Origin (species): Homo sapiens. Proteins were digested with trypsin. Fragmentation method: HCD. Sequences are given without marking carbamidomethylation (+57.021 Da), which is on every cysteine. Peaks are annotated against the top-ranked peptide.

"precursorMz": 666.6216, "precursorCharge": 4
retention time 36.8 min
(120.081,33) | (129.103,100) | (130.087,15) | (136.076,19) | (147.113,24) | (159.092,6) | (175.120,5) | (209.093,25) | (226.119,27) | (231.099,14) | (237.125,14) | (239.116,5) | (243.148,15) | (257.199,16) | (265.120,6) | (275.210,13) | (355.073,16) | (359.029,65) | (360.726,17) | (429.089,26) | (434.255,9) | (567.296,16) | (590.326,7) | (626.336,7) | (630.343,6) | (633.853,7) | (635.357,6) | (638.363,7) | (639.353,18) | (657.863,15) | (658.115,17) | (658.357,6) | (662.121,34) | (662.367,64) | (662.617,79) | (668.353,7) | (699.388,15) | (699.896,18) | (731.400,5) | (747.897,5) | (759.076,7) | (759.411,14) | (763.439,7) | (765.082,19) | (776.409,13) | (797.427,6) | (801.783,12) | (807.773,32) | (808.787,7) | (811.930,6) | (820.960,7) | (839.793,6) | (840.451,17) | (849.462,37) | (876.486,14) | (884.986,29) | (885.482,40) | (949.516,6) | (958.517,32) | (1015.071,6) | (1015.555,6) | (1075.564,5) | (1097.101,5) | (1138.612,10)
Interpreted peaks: 147.113 is y1, 275.210 is y2, 699.388 is y10++, 763.439 is y11++, 820.960 is y12++, 849.462 is y13++, 884.986 is y14++, 590.326 is y14+++, 958.517 is y15++, 639.353 is y15+++, 1015.071 is y16++, 731.400 is y17+++, 765.082 is y18+++, 807.773 is y19+++, 243.148 is b2, 635.357 is b5, 633.853 is b11++, 839.793 is b20+++, 129.103 is y1-H2O, 130.087 is y1-NH3, 257.199 is y2-H2O, 840.451 is y13-H2O++, 876.486 is y14-NH3++, 1138.612 is y18-NH3++, 226.119 is b2-NH3, 949.516 is b8-NH3, 662.121 is parent-H2O++++, 662.367 is parent-NH3++++, 237.125 is internal-TY-CO, 265.120 is internal-TY, 120.081 is imm F, 136.076 is imm Y, 159.092 is imm W, 662.617 is parent-NH3++++ isotope, 699.896 is y10++ isotope, 885.482 is y14++ isotope
Hits:
* NKKTYIFAGDKFWRYNEVKKK [high]
Modifications: none | Elemental formula: C126H191N33O31 | Theoretical neutral mass: 2662.4384 Da | Precursor error: +7.1 ppm | Explained intensity: 69% | Backbone bonds with an ion: 12 of 20 | Source protein: 72 kDa type IV collagenase (MMP2, P08253) | Residues: 577-597 | Protein's organism: Homo sapiens | Residues the ladder does not order: N1-K2, F12-K19